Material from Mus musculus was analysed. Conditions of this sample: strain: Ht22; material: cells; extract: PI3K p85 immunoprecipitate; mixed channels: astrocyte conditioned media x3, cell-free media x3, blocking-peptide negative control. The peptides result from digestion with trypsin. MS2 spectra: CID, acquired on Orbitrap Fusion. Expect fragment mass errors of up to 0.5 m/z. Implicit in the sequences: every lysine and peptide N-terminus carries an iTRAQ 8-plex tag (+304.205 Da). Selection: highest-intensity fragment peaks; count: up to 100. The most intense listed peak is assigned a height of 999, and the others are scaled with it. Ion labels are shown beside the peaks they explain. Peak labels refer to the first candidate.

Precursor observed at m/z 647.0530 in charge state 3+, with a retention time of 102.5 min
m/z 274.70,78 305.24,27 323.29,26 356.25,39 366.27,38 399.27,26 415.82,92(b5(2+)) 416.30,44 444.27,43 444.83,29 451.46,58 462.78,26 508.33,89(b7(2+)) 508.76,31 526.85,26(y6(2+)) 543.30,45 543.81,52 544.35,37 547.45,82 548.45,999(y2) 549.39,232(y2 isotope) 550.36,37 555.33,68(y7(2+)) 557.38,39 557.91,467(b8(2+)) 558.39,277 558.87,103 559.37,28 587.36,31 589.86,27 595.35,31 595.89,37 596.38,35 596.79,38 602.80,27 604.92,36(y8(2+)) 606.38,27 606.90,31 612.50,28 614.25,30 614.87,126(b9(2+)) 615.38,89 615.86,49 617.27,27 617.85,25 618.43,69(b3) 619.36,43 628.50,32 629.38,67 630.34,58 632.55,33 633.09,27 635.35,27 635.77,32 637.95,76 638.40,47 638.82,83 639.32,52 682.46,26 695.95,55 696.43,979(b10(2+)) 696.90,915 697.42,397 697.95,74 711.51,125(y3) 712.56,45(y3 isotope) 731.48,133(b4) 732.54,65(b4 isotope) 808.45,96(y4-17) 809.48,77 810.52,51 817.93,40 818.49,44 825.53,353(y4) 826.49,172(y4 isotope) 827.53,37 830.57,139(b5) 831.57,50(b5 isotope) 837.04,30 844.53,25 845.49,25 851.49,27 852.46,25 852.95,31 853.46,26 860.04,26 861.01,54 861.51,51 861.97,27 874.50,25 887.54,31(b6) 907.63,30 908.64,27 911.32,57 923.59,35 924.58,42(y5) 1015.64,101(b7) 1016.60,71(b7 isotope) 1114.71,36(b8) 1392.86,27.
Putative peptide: EAIIVGQVNYPK, 98%
Theoretical neutral mass: 1938.1400 Da
Explained intensity: 51%
From protein: Myocardin-related transcription factor A (Mrtfa, Q8K4J6)
Protein positions: 132-143
Protein's organism: Mus musculus